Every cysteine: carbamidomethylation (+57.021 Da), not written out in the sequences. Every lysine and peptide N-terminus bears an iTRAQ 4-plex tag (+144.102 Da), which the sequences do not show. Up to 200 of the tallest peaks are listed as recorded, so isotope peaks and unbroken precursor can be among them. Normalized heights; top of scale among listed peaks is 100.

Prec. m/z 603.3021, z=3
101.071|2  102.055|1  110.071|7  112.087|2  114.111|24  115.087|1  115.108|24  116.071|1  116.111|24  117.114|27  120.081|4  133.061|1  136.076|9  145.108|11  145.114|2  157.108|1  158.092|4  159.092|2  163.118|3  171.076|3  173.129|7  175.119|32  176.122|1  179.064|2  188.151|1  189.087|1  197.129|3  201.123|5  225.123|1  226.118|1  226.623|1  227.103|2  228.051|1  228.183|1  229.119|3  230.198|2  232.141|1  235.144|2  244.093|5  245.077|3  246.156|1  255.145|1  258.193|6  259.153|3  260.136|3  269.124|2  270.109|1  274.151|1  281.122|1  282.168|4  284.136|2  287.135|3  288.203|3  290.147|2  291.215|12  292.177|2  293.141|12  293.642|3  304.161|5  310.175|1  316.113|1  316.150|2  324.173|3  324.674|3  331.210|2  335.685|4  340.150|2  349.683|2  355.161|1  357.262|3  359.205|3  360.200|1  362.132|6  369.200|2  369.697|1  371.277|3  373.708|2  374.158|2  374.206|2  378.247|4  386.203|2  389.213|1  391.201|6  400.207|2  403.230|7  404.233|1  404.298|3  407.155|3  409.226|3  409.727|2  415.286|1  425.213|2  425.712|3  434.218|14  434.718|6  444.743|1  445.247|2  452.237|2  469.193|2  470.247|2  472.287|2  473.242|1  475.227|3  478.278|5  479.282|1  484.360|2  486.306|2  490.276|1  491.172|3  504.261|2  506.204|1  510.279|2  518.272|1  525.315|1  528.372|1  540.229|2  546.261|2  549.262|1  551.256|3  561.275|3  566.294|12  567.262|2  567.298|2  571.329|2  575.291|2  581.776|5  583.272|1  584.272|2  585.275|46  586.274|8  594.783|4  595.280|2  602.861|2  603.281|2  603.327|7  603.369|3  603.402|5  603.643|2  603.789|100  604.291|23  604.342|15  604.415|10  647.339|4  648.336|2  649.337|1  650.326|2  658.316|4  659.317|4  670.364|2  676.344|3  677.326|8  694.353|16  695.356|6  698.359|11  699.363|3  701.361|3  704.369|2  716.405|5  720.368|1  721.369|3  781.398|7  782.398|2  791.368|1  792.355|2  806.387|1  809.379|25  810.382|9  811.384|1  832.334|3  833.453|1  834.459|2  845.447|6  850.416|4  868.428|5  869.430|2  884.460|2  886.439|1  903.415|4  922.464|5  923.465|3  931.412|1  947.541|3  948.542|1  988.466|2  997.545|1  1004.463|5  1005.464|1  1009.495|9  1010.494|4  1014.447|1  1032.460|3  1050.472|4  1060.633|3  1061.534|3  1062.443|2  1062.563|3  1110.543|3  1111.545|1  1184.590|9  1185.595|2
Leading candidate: HSTDITSLDQYVER, 0.99
Modified residues: only the fixed ones
Elemental formula: C74[13C]3H122N21[15N]O28
Calculated mass: 1806.8870 Da
Error: -1.4 ppm
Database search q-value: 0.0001
Protein: Endoplasmin (Hsp90b1, P08113)
Residues: 517-530
Measured neutral mass: 1806.884 Da
Specificity: one end was not made by the enzyme
Order not fixed by the main ion series: none
Fragment ions:
585.275	b4
175.119	y1
117.114	reporter ion
809.379	y6
116.111	reporter ion
115.108	reporter ion
114.111	reporter ion
694.353	y5
293.141	b4^2
566.294	y4
698.359	b5
145.108	whole tag
136.076	imm(Y)
810.382	y6 iso1
1009.495	y8
677.326	y5-NH3
586.274	b4 iso1
403.230	y3
173.129	internal SL-CO
781.398	b6-H2O
110.071	imm(H)
695.356	y5 iso1
391.201	b6-H2O^2
868.428	b7-H2O
304.161	y2
244.093	internal DQ
922.464	y7
201.123	internal SL
158.092	y1-NH3
282.168	b1
1010.494	y8 iso1
287.135	y2-NH3
229.119	internal DI
1110.543	y9
171.076	internal ST-H2O
293.642	b4^2 iso1
699.363	b5 iso1
676.344	y5-H2O
407.155	internal DQY
923.465	y7 iso1
349.683	b5^2
782.398	b6-H2O iso1
567.262	b4-H2O
284.136	b4-H2O^2
792.355	y6-NH3
567.298	y4 iso1
112.087	imm(R-NH3)
101.071	imm(Q)
670.364	a5
869.430	b7-H2O iso1
400.207	b6^2
386.203	y3-NH3
452.237	b3-H2O
316.150	internal SLD
470.247	b3
369.200	b2
189.087	internal ST
404.233	y3 iso1
811.384	y6 iso2
102.055	imm(E)
791.368	y6-H2O
226.623	b3-H2O^2
157.108	y1-H2O
1111.545	y9 iso1
549.262	y4-NH3
886.439	b7
176.122	y1 iso1

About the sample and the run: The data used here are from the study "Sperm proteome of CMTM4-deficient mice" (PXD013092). In terms of species, the sample is from Mus musculus. Sample conditions: material: sperm; itraq mix: Cmtm4 knockout and wild type. Digestion: trypsin. Instrument: Q Exactive.